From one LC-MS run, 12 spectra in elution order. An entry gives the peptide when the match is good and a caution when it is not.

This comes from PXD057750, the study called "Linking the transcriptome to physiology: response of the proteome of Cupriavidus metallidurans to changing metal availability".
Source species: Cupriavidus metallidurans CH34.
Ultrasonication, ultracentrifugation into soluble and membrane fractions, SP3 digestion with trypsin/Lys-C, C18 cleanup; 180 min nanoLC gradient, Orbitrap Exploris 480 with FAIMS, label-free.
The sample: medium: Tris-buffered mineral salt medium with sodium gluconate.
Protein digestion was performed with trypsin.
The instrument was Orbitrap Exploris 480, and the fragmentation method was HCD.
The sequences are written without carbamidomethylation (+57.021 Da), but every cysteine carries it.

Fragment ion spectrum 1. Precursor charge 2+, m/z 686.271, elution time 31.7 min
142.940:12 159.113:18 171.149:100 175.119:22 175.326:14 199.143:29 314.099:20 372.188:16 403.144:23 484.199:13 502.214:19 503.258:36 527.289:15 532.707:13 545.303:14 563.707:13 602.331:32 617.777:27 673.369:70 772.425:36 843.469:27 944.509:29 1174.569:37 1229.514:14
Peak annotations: none made
Proposed peptides: no confident match

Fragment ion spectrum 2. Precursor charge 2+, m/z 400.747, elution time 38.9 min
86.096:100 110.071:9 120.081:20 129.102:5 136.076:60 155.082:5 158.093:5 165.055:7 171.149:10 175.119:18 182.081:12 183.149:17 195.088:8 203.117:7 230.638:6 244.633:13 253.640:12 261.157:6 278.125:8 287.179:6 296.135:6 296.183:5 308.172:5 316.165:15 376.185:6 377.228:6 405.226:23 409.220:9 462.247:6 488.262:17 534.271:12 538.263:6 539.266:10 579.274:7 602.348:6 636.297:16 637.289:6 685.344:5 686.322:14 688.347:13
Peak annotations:
mz,ion
86.10,immonium L/I
129.10,y1-18
171.15,a2
261.16,y3
376.19,y4
602.35,y6
Proposed peptides: {"VVLIDGGK": "50%", "VVGEVLGK": "10%"}

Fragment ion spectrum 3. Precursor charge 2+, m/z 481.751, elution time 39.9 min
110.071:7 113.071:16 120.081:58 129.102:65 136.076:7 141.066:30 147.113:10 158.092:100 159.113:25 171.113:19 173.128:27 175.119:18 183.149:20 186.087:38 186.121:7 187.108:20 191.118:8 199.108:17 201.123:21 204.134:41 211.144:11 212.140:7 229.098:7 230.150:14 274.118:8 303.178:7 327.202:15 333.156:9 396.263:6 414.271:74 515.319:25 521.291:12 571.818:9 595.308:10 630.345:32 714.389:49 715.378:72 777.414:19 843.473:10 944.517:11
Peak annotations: none made
Proposed peptides: no reliable match

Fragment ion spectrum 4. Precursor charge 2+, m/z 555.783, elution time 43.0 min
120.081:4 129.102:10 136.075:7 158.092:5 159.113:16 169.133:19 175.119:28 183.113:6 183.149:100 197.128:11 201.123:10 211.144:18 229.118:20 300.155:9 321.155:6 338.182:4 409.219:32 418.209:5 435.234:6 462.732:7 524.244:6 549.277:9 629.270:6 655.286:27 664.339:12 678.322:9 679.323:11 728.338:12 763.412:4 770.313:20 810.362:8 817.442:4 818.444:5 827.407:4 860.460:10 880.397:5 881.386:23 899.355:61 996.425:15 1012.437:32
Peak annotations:
mz,ion
136.08,immonium Y
158.09,y1-17
159.11,a2
175.12,y1
462.73,y8(2+)
629.27,y5
664.34,y6-64
728.34,y6
763.41,y7-64
827.41,y7
860.46,y8-64
Proposed peptides: {"SVPVVM[Oxidation]YGSR": "90%"}
Likely co-fragmented peptide: LDAMENPYR [z=2] - b2 229.12, b3 300.16, y2 338.18, y3 435.23, y4 549.28, y5 678.32, y7 880.40

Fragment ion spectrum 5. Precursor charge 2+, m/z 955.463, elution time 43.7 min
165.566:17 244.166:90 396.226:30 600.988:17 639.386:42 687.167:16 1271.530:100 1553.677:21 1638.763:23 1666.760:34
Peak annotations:
mz,ion
244.17,y2
396.23,PANL internal
639.39,y6
1553.68,b17
1638.76,a18
1666.76,b18
Proposed peptides: {"GGGRPDMAQAGGTDPANLPK": "60%"}

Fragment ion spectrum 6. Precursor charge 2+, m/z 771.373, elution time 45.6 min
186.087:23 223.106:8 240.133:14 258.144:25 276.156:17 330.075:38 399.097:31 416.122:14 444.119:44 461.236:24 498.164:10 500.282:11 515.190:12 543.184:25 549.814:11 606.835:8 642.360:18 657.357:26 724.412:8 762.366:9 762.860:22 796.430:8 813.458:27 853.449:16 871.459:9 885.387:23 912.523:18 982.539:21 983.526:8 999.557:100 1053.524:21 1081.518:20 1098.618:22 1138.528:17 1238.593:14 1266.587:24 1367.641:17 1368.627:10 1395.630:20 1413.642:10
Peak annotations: none made
Proposed peptides: none found

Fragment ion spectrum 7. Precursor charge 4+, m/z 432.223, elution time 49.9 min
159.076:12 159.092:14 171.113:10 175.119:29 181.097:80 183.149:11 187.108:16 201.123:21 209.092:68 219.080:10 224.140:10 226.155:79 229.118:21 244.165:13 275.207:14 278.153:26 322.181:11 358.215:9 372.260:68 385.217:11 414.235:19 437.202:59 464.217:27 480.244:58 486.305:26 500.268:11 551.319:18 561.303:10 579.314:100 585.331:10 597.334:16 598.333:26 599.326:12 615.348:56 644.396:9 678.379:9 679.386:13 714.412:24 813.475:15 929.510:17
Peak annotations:
mz,ion
278.15,y2
414.24,b4
464.22,y4
Proposed peptides: {"KLGDVEYKESIGEMK": "40%"}

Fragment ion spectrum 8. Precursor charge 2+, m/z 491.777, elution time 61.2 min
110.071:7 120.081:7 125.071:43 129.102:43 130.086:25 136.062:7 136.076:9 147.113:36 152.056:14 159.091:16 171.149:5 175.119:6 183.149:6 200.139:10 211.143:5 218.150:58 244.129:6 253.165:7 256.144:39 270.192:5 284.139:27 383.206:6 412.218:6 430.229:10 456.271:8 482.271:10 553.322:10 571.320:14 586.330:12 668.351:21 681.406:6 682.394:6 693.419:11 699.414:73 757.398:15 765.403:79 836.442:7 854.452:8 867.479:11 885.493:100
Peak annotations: none made
Proposed peptides: unknown

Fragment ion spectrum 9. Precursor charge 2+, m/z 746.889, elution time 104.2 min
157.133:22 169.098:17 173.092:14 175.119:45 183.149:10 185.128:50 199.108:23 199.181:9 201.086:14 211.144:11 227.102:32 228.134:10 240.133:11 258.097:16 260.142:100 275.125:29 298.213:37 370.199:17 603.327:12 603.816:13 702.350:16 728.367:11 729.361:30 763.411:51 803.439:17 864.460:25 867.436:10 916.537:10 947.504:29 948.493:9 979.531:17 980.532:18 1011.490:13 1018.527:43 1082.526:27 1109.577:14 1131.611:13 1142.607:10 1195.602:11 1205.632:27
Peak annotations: none made
Proposed peptides: no peptide assigned
A peptide near this m/z would explain some peaks: ALLLAM[Oxidation]TPASYIGR [z=2] - y1 175.12, b2 185.13, b3 298.21, y7 763.41, y8 864.46, y9 1011.49, y10 1082.53

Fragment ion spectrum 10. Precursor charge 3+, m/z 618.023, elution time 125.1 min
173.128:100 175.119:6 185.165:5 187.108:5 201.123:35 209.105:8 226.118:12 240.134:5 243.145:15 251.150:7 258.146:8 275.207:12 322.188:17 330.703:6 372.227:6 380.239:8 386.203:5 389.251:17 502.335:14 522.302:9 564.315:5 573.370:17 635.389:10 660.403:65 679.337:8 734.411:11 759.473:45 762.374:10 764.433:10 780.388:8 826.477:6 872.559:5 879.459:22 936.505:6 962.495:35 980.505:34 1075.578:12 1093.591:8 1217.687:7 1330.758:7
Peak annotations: none made
Proposed peptides: no confident match

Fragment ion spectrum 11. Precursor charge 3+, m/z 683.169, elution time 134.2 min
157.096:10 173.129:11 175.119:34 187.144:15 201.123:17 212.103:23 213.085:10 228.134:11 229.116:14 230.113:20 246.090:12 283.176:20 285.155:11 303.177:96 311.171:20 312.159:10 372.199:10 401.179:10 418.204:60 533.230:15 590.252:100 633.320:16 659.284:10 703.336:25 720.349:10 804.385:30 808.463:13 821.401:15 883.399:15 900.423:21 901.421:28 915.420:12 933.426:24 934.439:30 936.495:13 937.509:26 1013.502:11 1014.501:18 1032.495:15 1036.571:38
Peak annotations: none made
Proposed peptides: no reliable match

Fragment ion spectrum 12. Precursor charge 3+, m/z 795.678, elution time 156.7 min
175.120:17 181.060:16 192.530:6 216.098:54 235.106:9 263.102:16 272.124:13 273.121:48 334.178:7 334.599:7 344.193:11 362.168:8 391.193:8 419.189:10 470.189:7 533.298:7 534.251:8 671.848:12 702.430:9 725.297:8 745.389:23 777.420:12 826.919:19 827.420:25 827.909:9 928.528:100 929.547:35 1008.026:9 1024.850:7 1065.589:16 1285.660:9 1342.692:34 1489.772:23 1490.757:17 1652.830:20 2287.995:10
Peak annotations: none made
Proposed peptides: none found
A peptide near this m/z would explain some peaks: SQGVDFVYFGGYHPEMGLLLR [z=3] - y1 175.12, b2 216.10, b3 273.12, y6 702.43, y8 928.53, y9 1065.59, y12 1342.69, y14 1652.83